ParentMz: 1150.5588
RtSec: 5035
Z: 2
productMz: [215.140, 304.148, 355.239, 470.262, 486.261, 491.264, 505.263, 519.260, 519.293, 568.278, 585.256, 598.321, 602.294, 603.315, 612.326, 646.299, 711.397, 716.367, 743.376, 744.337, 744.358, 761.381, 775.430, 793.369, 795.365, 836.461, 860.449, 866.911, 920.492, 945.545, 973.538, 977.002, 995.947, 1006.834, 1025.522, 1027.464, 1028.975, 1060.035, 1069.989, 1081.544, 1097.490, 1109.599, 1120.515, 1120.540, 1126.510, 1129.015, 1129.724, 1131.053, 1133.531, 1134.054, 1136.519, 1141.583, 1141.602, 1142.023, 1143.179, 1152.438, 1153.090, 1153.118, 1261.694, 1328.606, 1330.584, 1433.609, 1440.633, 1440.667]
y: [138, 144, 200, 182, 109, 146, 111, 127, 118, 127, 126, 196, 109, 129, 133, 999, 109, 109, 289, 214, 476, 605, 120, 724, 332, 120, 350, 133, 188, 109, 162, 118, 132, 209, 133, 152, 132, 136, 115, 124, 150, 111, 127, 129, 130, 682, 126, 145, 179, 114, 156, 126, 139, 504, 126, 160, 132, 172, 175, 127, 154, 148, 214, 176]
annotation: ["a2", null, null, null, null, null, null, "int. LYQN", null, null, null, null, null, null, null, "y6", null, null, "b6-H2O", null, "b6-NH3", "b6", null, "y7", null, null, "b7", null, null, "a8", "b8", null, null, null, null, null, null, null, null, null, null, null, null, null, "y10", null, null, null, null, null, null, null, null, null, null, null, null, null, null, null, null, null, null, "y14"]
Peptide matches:
#1 ELYQNIVLSGGTTMFPGMADR (prob. 0.90)
Mods: none; Mass error: +2.3 ppm; Share of listed intensity explained: 34%; Backbone bonds with an ion: 6 of 20; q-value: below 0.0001; Stretches of unproven order: E1-I6, S9-G11, T12-M14, P16-R21

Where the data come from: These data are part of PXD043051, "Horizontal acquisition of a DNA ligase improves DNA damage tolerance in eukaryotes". The sample originates from Adineta vaga. The sample: material: whole animal soluble protein extract. The protease used was trypsin. Spectra from timsTOF Pro.